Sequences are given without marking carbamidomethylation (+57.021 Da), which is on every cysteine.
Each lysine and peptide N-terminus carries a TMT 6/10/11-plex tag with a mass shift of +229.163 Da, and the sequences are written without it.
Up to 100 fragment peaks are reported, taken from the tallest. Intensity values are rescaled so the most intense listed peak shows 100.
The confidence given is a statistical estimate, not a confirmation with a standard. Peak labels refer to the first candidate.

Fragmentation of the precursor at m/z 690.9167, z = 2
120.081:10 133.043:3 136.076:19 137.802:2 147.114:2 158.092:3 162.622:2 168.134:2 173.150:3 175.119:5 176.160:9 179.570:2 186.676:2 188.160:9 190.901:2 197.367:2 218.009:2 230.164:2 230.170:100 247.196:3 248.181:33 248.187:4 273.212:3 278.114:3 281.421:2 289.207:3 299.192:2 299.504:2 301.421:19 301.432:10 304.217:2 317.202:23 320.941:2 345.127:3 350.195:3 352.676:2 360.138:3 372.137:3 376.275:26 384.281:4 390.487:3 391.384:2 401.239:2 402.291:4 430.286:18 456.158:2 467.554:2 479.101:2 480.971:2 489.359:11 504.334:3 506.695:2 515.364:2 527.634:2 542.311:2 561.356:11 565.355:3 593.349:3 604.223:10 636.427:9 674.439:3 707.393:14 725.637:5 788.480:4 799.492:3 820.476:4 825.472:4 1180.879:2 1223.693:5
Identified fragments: 376.275 y1, 504.334 y3, 561.356 y4, 674.439 y5, 788.480 y6, 317.202 b1, 430.286 b2, 593.349 b3, 707.393 b4, 820.476 b5, 289.207 a1, 402.291 a2, 565.355 a3, 136.076 imm. Y, 230.170 intact tag
Best candidate: SLYNLGGAK
Conf.: 0.99
Mods: only the fixed ones | Calculated mass: 1379.8178 Da | Matched intensity: 50% | Observed mass: 1379.819 Da

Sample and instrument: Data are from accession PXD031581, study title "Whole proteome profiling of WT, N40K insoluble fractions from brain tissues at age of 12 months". The sample was obtained from Mus musculus. Recorded for this sample: run type: fraction series; material: hippocampus; time: 12 months of age; extract: RIPA-insoluble fraction (8 M urea, 2% SDS); tmt mix: wild type and N40K transgenic; fraction: 28. Protein cleavage by trypsin. How were the spectra acquired? On Q Exactive HF, using HCD.